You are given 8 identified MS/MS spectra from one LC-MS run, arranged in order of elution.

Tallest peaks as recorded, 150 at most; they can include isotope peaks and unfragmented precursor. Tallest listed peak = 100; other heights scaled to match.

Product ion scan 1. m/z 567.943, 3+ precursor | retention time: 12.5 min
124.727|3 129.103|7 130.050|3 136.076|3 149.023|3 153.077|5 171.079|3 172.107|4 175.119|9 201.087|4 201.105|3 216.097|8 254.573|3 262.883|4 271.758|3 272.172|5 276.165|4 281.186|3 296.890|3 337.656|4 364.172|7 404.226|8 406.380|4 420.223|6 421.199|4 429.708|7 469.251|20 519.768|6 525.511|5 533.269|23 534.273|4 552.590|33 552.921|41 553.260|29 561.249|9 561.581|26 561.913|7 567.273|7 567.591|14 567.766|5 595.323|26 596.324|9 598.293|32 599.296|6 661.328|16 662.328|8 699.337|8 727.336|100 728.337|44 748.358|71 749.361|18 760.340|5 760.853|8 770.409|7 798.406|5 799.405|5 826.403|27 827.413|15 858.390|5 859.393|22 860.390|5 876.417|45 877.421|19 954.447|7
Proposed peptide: RSPGAEEVQSQEQTR - high
Calculated mass: 1700.8078 Da; Backbone bonds with an ion: 10 of 14; Source protein: Synaptotagmin-like protein 5 (SYTL5, Q8TDW5); Neutral mass: 1700.807 Da
Peaks accounted for: 175.119 y1, 276.165 y2, 404.226 y3, 533.269 y4, 661.328 y5, 748.358 y6, 876.417 y7, 469.251 b5, 598.293 b6, 727.336 b7, 364.172 b7^2+, 826.403 b8, 859.393 y7-NH3, 429.708 y7-H2O^2+, 699.337 a7, 798.406 a8, 201.087 internal AE, 216.097 internal QS, 534.273 y4 iso1, 599.296 b6 iso1, 662.328 y5 iso1, 728.337 b7 iso1, 749.361 y6 iso1, 827.413 b8 iso1, 860.390 y7-NH3 iso1, 877.421 y7 iso1

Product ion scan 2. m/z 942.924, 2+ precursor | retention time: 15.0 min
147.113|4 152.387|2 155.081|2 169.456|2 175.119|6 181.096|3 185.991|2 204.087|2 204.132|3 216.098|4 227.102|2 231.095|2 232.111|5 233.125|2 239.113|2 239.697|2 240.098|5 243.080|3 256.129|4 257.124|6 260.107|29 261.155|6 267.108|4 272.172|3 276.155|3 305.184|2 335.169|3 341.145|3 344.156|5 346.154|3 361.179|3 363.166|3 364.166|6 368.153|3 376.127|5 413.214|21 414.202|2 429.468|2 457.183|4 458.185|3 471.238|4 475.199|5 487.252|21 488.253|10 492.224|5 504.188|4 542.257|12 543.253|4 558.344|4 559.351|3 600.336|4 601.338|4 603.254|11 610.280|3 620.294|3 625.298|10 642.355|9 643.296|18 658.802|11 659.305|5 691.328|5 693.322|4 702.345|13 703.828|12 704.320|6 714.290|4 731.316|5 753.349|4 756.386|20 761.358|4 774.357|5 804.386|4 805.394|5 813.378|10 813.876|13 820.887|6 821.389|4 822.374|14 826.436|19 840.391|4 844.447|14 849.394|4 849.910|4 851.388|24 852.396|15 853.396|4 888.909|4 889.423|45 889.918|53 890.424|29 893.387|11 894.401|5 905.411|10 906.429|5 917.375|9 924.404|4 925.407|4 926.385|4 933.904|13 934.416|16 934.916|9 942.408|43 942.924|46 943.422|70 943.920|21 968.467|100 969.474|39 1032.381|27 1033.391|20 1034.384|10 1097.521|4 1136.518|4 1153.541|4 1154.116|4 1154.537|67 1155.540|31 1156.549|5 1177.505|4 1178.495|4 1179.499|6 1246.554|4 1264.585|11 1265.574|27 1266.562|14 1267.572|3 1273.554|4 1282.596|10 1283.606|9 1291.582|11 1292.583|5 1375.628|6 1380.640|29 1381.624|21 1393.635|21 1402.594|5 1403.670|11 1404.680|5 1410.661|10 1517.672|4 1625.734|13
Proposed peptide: VC[+57.0215]SQQQGEPDLTEHEK - high
Calculated mass: 1883.8320 Da; Backbone bonds with an ion: 13 of 15; Source protein: Coiled-coil domain-containing protein 97 (CCDC97, Q96F63); Neutral mass: 1883.833 Da
Peaks accounted for: 147.113 y1, 276.155 y2, 413.214 y3, 542.257 y4, 643.296 y5, 756.386 y6, 968.467 y8, 1097.521 y9, 1154.537 y10, 1282.596 y11, 1410.661 y12, 1625.734 y14, 813.378 y14^2+, 893.387 y15^2+, 260.107 b2, 475.199 b4, 603.254 b5, 731.316 b6, 917.375 b8, 625.298 y5-H2O, 1136.518 y10-H2O, 1264.585 y11-H2O, 1265.574 y11-NH3, 1393.635 y12-NH3, 761.358 y13-NH3^2+, 457.183 b4-H2O, 714.290 b6-NH3, 232.111 a2, 933.904 prec-H2O^2+, 934.416 prec-NH3^2+, 942.924 prec^2+, 216.098 internal SQ, 227.102 internal EP, 231.095 internal TE, 239.113 internal EH-CO, 257.124 internal QQ, 267.108 internal EH, 344.156 internal SQQ, 376.127 internal C[+57.0215]SQ, 504.188 internal C[+57.0215]SQQ, 693.322 internal PDLTEH, 813.876 y14^2+ iso1, 934.916 prec-NH3^2+ iso1, 943.422 prec^2+ iso1, 943.920 prec^2+ iso2, 969.474 y8 iso1, 1155.540 y10 iso1, 1156.549 y10 iso2, 1283.606 y11 iso1

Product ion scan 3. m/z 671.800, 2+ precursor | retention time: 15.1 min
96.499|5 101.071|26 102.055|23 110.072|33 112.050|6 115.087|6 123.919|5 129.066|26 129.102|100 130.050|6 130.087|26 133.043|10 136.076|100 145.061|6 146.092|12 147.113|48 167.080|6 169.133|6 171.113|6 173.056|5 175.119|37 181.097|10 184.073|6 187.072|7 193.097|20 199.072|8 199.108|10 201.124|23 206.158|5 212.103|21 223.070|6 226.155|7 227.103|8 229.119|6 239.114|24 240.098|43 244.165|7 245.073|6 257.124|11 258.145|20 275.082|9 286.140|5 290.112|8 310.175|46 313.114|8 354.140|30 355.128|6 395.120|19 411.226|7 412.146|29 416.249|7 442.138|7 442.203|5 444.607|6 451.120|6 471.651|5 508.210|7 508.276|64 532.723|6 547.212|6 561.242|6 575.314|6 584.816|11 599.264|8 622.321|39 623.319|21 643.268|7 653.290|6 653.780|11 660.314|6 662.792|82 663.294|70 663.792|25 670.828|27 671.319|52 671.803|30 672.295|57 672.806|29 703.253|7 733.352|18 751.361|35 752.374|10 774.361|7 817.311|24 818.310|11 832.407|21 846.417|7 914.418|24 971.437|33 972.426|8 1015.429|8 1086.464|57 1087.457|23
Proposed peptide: QQN[+0.9840]GYENPTYK - high
Calculated mass: 1341.5837 Da; Backbone bonds with an ion: 9 of 10; Source protein: Amyloid-beta precursor protein (APP, P05067); Neutral mass: 1341.585 Da
Peaks accounted for: 147.113 y1, 310.175 y2, 411.226 y3, 508.276 y4, 622.321 y5, 751.361 y6, 914.418 y7, 971.437 y8, 1086.464 y9, 257.124 b2, 129.102 y1-H2O, 130.087 y1-NH3, 733.352 y6-H2O, 599.264 y10-NH3^2+, 239.114 b2-H2O, 240.098 b2-NH3, 354.140 b3-H2O, 355.128 b3-NH3, 412.146 b4-NH3, 703.253 b6-H2O, 817.311 b7-H2O, 1015.429 b9-H2O, 101.071 a1, 662.792 prec-H2O^2+, 671.803 prec^2+, 145.061 internal N[+0.9840]G-CO, 171.113 internal PT-CO, 173.056 internal N[+0.9840]G, 181.097 internal PT-H2O, 199.108 internal PT, 212.103 internal NP, 102.055 Imm-E, 136.076 Imm-Y, 623.319 y5 iso1, 663.294 prec-H2O^2+ iso1, 663.792 prec-H2O^2+ iso2, 818.310 b7-H2O iso1

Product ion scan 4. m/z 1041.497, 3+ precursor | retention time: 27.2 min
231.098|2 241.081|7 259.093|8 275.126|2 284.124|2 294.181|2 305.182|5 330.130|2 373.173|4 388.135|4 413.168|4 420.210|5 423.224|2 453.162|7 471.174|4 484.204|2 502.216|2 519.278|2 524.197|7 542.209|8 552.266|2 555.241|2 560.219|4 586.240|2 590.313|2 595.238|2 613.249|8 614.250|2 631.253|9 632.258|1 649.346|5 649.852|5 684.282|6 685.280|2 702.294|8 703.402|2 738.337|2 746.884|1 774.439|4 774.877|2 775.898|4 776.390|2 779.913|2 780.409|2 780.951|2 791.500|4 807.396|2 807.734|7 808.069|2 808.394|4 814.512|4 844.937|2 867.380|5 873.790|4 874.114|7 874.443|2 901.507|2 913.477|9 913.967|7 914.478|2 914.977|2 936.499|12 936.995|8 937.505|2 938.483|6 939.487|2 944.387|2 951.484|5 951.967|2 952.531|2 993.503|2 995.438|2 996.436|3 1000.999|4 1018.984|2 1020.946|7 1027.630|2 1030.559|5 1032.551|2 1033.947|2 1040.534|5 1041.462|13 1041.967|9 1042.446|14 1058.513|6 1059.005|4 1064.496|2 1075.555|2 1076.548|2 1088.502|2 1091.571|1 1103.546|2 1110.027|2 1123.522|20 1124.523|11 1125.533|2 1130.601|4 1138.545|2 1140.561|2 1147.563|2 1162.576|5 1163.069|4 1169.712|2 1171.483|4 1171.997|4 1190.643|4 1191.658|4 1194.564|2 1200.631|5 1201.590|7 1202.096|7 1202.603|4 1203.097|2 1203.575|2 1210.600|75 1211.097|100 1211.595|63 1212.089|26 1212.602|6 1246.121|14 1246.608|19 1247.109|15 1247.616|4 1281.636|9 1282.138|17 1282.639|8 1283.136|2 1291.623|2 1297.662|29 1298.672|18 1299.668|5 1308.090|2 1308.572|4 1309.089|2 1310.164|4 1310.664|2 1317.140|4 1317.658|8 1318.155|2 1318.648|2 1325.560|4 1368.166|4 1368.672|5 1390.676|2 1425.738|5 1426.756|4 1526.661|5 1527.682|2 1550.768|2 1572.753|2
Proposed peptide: EEETAAAPPVEEGEEQKPPAAEELAVDTGK as its M+1 isotope - fairly high
Calculated mass: 3120.4623 Da; Backbone bonds with an ion: 15 of 29; Source protein: Nuclear receptor corepressor 2 (NCOR2, Q9Y618); Neutral mass: 3121.469 Da (M+1 peak)
Peaks accounted for: 305.182 y3, 420.210 y4, 519.278 y5, 590.313 y6, 703.402 y7, 1103.546 y11, 1200.631 y12, 1297.662 y13, 649.346 y13^2+, 1425.738 y14, 1210.600 y23^2+, 1246.121 y24^2+, 1281.636 y25^2+, 1317.140 y26^2+, 259.093 b2, 388.135 b3, 560.219 b5, 631.253 b6, 702.294 b7, 1201.590 y23-H2O^2+, 241.081 b2-H2O, 471.174 b4-H2O, 542.209 b5-H2O, 613.249 b6-H2O, 684.282 b7-H2O, 231.098 a2, 294.181 internal PPV, 330.130 internal AEE, 373.173 internal ETAA, 423.224 internal PPVE, 552.266 internal PPVEE, 614.250 b6-H2O iso1, 632.258 b6 iso1, 649.852 y13^2+ iso1, 685.280 b7-H2O iso1, 1202.096 y23-H2O^2+ iso1, 1202.603 y23-H2O^2+ iso2, 1203.097 y23-H2O^2+ iso3, 1211.097 y23^2+ iso1, 1211.595 y23^2+ iso2, 1212.089 y23^2+ iso3, 1282.138 y25^2+ iso1, 1282.639 y25^2+ iso2, 1283.136 y25^2+ iso3, 1298.672 y13 iso1, 1299.668 y13 iso2

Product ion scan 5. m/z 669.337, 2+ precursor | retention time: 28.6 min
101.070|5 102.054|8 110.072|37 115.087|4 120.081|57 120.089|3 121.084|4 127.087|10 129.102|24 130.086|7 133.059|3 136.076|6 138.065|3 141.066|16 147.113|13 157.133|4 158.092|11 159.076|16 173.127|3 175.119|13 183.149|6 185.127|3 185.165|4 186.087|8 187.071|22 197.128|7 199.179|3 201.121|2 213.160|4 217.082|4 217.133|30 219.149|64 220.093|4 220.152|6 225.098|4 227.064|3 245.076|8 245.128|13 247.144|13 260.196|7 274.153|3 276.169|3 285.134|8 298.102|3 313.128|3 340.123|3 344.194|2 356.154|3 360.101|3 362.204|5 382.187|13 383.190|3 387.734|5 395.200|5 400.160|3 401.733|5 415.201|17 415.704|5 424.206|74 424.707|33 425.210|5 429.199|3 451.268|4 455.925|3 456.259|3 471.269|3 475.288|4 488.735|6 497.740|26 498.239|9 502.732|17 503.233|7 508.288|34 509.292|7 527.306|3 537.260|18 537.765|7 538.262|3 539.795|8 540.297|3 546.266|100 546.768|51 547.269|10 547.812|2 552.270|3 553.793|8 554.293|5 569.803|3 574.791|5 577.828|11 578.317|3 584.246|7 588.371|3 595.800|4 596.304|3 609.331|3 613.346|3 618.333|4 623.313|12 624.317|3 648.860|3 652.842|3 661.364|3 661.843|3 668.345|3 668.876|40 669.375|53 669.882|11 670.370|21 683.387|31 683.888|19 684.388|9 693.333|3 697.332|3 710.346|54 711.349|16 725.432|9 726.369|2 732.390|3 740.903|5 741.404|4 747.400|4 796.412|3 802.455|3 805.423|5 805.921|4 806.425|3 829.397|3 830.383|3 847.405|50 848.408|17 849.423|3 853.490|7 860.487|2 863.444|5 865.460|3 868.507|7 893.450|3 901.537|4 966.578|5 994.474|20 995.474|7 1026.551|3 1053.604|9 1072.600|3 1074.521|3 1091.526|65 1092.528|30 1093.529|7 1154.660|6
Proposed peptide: FVPFHSDLGYR - high
Calculated mass: 1336.6564 Da; Backbone bonds with an ion: 9 of 10; Source protein: Lysophosphatidylserine lipase ABHD12 (ABHD12, Q8N2K0); Neutral mass: 1336.659 Da
Peaks accounted for: 175.119 y1, 395.200 y3, 508.288 y4, 623.313 y5, 710.346 y6, 847.405 y7, 424.206 y7^2+, 994.474 y8, 497.740 y8^2+, 1091.526 y9, 546.266 y9^2+, 595.800 y10^2+, 247.144 b2, 344.194 b3, 830.383 b7, 158.092 y1-NH3, 829.397 y7-H2O, 415.201 y7-H2O^2+, 488.735 y8-H2O^2+, 537.260 y9-H2O^2+, 219.149 a2, 197.128 internal VP, 217.133 internal PF-CO, 225.098 internal HS, 245.128 internal PF, 285.134 internal FH, 340.123 internal HSD, 382.187 internal PFH, 584.246 internal PFHSD, 697.332 internal PFHSDL, 110.072 Imm-H, 120.081 Imm-F, 136.076 Imm-Y, 121.084 Imm-F iso1, 220.152 a2 iso1, 383.190 internal PFH iso1, 415.704 y7-H2O^2+ iso1, 424.707 y7^2+ iso1, 425.210 y7^2+ iso2, 498.239 y8^2+ iso1, 509.292 y4 iso1, 537.765 y9-H2O^2+ iso1, 538.262 y9-H2O^2+ iso2, 546.768 y9^2+ iso1, 547.269 y9^2+ iso2, 596.304 y10^2+ iso1, 624.317 y5 iso1, 711.349 y6 iso1, 848.408 y7 iso1, 995.474 y8 iso1, 1092.528 y9 iso1, 1093.529 y9 iso2

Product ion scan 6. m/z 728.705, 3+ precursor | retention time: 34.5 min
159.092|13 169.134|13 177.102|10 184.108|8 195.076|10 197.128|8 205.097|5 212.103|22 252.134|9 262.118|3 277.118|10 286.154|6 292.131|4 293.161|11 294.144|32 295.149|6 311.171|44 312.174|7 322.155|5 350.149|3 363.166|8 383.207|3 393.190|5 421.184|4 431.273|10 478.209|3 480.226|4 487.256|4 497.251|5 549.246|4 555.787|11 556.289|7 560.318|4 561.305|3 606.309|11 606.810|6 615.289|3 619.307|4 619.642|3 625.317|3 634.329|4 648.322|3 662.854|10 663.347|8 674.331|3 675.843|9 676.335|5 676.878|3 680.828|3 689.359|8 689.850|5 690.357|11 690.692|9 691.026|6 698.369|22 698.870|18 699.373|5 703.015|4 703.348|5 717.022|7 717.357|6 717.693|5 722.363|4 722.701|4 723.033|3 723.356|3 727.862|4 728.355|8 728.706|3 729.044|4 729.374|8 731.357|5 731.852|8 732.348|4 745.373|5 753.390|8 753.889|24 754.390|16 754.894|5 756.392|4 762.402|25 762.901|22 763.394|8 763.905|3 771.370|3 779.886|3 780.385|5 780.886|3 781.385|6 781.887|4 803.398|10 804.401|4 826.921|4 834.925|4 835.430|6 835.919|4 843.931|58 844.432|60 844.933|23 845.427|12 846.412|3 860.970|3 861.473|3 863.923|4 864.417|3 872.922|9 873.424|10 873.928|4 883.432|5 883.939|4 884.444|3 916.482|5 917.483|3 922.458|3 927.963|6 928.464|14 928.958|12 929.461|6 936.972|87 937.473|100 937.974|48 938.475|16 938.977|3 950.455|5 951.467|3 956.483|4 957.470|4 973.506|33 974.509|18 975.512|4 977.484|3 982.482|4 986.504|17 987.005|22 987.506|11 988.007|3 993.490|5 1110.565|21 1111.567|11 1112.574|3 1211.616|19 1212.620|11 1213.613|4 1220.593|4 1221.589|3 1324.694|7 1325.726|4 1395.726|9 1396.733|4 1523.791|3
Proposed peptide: NPVWYQALTHGLNEEQRK as its M+1 isotope - fairly high
Calculated mass: 2182.0919 Da; Backbone bonds with an ion: 15 of 17; Source protein: Importin-7 (IPO7, O95373); Neutral mass: 2183.093 Da (M+1 peak)
Peaks accounted for: 431.273 y3, 560.318 y4, 689.359 y5, 803.398 y6, 916.482 y7, 973.506 y8, 487.256 y8^2+, 1110.565 y9, 555.787 y9^2+, 1211.616 y10, 606.309 y10^2+, 1324.694 y11, 662.854 y11^2+, 1395.726 y12, 698.369 y12^2+, 1523.791 y13, 762.402 y13^2+, 843.931 y14^2+, 936.972 y15^2+, 986.504 y16^2+, 690.357 y17^3+, 212.103 b2, 311.171 b3, 497.251 b4, 956.483 y8-NH3, 753.390 y13-H2O^2+, 753.889 y13-NH3^2+, 834.925 y14-H2O^2+, 927.963 y15-H2O^2+, 928.464 y15-NH3^2+, 195.076 b2-NH3, 293.161 b3-H2O, 294.144 b3-NH3, 480.226 b4-NH3, 184.108 a2, 722.363 prec-H2O^3+, 169.134 internal PV-CO, 197.128 internal PV, 286.154 internal VW, 292.131 internal YQ, 322.155 internal WY-CO, 350.149 internal WY, 363.166 internal YQA, 383.207 internal PVW, 478.209 internal WYQ, 549.246 internal WYQA, 674.331 internal PVWYQ, 159.092 Imm-W, 295.149 b3-NH3 iso1, 312.174 b3 iso1, 556.289 y9^2+ iso1, 606.810 y10^2+ iso1, 690.692 y17^3+ iso1, 691.026 y17^3+ iso2, 698.870 y12^2+ iso1, 699.373 y12^2+ iso2, 722.701 prec-H2O^3+ iso1, 723.033 prec-H2O^3+ iso2, 754.390 y13-NH3^2+ iso1, 754.894 y13-NH3^2+ iso2, 762.901 y13^2+ iso1, 804.401 y6 iso1, 835.430 y14-H2O^2+ iso1, 844.432 y14^2+ iso1, 844.933 y14^2+ iso2, 917.483 y7 iso1, 928.958 y15-NH3^2+ iso1, 929.461 y15-NH3^2+ iso2, 937.473 y15^2+ iso1, 937.974 y15^2+ iso2, 938.475 y15^2+ iso3, 974.509 y8 iso1, 975.512 y8 iso2, 987.005 y16^2+ iso1, 987.506 y16^2+ iso2, 988.007 y16^2+ iso3, 1111.567 y9 iso1, 1112.574 y9 iso2, 1212.620 y10 iso1, 1396.733 y12 iso1

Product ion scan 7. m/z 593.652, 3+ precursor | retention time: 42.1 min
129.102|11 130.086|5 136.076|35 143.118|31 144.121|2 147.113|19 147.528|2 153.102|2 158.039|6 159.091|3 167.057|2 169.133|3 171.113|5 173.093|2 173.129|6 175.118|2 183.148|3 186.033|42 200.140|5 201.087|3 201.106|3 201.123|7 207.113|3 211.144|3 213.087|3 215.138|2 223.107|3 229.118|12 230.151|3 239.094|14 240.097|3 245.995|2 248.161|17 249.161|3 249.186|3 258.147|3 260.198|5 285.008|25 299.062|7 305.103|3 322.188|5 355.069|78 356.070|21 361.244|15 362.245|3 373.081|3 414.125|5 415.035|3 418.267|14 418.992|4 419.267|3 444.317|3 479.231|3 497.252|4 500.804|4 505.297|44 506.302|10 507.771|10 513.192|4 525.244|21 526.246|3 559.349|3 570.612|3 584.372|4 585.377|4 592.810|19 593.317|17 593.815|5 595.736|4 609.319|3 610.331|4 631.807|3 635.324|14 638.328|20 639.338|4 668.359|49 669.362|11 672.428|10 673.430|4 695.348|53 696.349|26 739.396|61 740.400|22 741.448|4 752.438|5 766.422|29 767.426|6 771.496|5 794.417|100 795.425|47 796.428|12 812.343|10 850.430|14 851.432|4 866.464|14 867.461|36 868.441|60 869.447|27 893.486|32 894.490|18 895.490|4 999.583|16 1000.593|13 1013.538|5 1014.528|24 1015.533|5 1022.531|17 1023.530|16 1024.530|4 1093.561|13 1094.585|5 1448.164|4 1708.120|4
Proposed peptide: Q[+0.9840]LYHLGVVEAYSGLTK - fairly high
Calculated mass: 1777.9251 Da; Backbone bonds with an ion: 8 of 15; Source protein: ATP-dependent RNA helicase A (DHX9, Q08211); Neutral mass: 1777.934 Da
Peaks accounted for: 147.113 y1, 248.161 y2, 361.244 y3, 418.267 y4, 505.297 y5, 668.359 y6, 739.396 y7, 868.441 y8, 129.102 y1-H2O, 130.086 y1-NH3, 230.151 y2-H2O, 201.123 y4-NH3^2+, 850.430 y8-H2O, 610.331 y12-NH3^2+, 525.244 b4-H2O, 638.328 b5-H2O, 695.348 b6-H2O, 794.417 b7-H2O, 893.486 b8-H2O, 1022.531 b9-H2O, 1093.561 b10-H2O, 215.138 a2, 143.118 internal LG-CO, 171.113 internal LG, 173.093 internal EA-CO, 201.087 internal EA, 229.118 internal VE, 136.076 Imm-Y, 144.121 internal LG-CO iso1, 362.245 y3 iso1, 419.267 y4 iso1, 506.302 y5 iso1, 526.246 b4-H2O iso1, 669.362 y6 iso1, 696.349 b6-H2O iso1, 740.400 y7 iso1, 795.425 b7-H2O iso1, 796.428 b7-H2O iso2, 851.432 y8-H2O iso1, 869.447 y8 iso1, 894.490 b8-H2O iso1, 895.490 b8-H2O iso2, 1023.530 b9-H2O iso1, 1024.530 b9-H2O iso2

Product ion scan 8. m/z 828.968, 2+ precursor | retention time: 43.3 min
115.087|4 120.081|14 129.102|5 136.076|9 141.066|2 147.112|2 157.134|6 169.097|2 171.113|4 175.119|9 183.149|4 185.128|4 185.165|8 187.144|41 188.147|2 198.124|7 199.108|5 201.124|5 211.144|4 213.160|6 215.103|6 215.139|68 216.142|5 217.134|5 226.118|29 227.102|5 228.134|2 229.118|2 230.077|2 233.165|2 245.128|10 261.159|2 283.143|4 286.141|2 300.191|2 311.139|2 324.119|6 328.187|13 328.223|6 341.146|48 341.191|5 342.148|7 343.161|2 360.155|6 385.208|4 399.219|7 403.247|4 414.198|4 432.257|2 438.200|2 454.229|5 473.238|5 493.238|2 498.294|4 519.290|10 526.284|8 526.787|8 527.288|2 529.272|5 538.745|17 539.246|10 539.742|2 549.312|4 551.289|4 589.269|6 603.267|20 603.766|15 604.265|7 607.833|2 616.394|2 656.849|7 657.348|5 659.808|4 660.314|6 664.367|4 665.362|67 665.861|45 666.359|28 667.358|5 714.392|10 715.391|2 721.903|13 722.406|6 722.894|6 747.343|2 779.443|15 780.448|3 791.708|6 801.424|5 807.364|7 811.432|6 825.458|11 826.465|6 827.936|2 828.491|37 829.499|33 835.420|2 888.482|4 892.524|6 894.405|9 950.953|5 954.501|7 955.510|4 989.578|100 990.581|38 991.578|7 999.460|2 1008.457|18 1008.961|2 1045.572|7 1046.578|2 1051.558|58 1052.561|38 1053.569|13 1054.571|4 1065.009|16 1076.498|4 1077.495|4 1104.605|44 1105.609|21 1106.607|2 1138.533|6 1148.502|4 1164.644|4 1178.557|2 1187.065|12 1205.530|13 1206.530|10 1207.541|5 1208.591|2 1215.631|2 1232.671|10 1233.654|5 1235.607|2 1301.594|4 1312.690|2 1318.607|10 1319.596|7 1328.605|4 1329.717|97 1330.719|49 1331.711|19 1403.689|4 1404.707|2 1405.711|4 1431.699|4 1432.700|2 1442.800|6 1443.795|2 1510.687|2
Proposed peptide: TIIPQDPILFSGSLR - high
Calculated mass: 1655.9247 Da; Backbone bonds with an ion: 10 of 14; Source protein: ATP-binding cassette sub-family C member 2 (ABCC2, Q92887); Neutral mass: 1655.921 Da
Peaks accounted for: 175.119 y1, 432.257 y4, 519.290 y5, 779.443 y7, 892.524 y8, 989.578 y9, 1104.605 y10, 1232.671 y11, 1329.717 y12, 665.362 y12^2+, 1442.800 y13, 721.903 y13^2+, 215.139 b2, 328.223 b3, 1215.631 y11-NH3, 607.833 y11-H2O^2+, 1312.690 y12-NH3, 656.849 y12-NH3^2+, 187.144 a2, 183.149 internal IP-CO, 198.124 internal PQ-CO, 201.124 internal SL, 211.144 internal IP, 226.118 internal PQ, 233.165 internal LF-CO, 261.159 internal LF, 341.146 internal PQD, 438.200 internal PQDP, 454.229 internal IPQD, 664.367 internal PQDPIL, 120.081 Imm-F, 188.147 a2 iso1, 216.142 b2 iso1, 342.148 internal PQD iso1, 657.348 y12-NH3^2+ iso1, 665.861 y12^2+ iso1, 666.359 y12^2+ iso2, 722.406 y13^2+ iso1, 780.448 y7 iso1, 990.581 y9 iso1, 991.578 y9 iso2, 1105.609 y10 iso1, 1106.607 y10 iso2, 1330.719 y12 iso1, 1443.795 y13 iso1

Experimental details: Sample from Homo sapiens. Conditions of this sample: run type: fraction series; strain: MHCC97H; material: cells; health: hepatocellular carcinoma; method: Q Exactive, data-dependent LC-MS/MS; fraction: fraction 14. Fragmentation was carried out by HCD.